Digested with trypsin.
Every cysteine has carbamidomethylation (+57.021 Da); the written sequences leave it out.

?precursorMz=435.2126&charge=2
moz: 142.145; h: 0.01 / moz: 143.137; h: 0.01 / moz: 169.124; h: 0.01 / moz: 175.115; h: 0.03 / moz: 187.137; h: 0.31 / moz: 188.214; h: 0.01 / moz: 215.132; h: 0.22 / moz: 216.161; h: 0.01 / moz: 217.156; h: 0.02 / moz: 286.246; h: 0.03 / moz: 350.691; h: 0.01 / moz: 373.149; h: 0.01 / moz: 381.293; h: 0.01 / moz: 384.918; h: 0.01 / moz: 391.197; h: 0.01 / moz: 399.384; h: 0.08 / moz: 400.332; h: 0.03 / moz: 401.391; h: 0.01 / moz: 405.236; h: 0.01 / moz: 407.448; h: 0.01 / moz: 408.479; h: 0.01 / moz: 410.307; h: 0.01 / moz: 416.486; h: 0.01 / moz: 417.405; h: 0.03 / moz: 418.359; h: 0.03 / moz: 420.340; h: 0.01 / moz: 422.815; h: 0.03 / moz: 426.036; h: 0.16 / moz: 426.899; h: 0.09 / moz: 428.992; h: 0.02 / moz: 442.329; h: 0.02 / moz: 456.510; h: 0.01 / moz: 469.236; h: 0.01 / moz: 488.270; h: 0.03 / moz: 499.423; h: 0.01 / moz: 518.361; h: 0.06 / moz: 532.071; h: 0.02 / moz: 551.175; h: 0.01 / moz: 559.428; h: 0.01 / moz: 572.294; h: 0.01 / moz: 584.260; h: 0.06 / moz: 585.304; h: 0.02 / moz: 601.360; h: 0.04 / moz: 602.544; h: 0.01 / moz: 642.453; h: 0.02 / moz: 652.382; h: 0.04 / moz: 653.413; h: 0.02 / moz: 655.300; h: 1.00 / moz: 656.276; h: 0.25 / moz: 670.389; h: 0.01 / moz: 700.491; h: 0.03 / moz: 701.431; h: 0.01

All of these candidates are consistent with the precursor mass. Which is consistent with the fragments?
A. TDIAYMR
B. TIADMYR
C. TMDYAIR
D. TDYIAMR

The answer is TIADMYR, option B.

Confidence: very strong
What each peak is: 175.115 -> y1; 187.137 -> a2; 215.132 -> b2; 469.236 -> y3; 584.260 -> y4; 655.300 -> y5